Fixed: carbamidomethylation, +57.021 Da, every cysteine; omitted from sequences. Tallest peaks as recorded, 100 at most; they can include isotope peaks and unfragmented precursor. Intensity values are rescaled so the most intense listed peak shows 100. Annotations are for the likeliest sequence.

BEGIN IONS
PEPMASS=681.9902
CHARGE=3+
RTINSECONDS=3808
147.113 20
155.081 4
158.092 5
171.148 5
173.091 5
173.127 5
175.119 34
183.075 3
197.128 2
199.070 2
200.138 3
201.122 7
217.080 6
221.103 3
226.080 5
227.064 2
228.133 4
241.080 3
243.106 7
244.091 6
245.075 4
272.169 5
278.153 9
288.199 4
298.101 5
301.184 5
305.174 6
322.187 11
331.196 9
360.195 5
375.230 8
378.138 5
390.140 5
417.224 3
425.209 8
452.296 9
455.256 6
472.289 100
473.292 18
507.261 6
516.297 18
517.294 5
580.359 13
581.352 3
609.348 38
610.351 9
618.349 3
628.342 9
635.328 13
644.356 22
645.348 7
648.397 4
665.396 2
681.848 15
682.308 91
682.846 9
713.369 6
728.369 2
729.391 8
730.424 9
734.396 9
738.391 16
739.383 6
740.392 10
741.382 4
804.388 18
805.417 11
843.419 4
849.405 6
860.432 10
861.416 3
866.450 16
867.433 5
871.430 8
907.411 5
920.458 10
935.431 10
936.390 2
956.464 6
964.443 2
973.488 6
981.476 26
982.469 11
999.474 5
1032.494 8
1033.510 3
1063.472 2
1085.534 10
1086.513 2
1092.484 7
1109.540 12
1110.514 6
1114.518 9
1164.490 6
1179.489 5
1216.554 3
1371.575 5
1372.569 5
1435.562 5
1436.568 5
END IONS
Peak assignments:
mz,ion
175.119,y1
288.199,y2
375.230,y3
472.289,y4
609.348,y5
305.174,y5^2+
738.391,y6
866.450,y7
981.476,y8
1109.540,y9
417.224,b3
516.297,b4
644.356,b5
804.388,b6
935.431,b7
1063.472,b8
158.092,y1-NH3
455.256,y4-NH3
228.133,y4-NH3^2+
425.209,y7-NH3^2+
964.443,y8-NH3
452.296,b4-CH4SO
580.359,b5-CH4SO
740.392,b6-CH4SO
871.430,b7-CH4SO
1114.518,b9-CH4SO
173.127,internal SI-CO
201.122,internal SI
244.091,internal QD
360.195,internal M[Oxidation]LV
473.292,y4 isotope
610.351,y5 isotope
Peptide call: RM[Oxidation]LVQCMQDQEHPSIR [0.99]
Theoretical neutral mass: 2042.9448 Da
Error: +1.9 ppm
Matched intensity: 48%
Cleavages seen: 13 of 15
Organism: Homo sapiens
Measured neutral mass: 2042.949 Da

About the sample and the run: The biological material was derived from Homo sapiens. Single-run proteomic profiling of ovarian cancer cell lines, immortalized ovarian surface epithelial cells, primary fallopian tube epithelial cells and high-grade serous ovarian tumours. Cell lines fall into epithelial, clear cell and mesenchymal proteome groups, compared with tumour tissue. Sample details: material: cell line; strain: HEYA8. Protease: trypsin. Fragmentation type: HCD.